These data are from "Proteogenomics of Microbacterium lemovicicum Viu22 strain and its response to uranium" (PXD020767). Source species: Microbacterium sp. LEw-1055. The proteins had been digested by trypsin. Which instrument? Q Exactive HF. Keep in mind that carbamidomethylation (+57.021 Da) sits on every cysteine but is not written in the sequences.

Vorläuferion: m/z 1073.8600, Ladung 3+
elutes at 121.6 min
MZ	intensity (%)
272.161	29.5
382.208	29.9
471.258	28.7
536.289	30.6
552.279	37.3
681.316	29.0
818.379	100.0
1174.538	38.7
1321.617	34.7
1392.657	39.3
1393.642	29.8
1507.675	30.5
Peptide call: TVAQATSNAAAASVAGLDLDAFDAAVHEVYDR - 0.90
Mods: none
Calculated monoisotopic mass: 3218.5480 Da
Precursor error: +3.2 ppm
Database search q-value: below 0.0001
Annotation:
mz,ion
272.161,b3+
382.208,b4-H2O+
471.258,b5+
552.279,y4+
681.316,y5+
818.379,y6+
1174.538,y10+
1321.617,y11+
1392.657,y12+
1507.675,y13+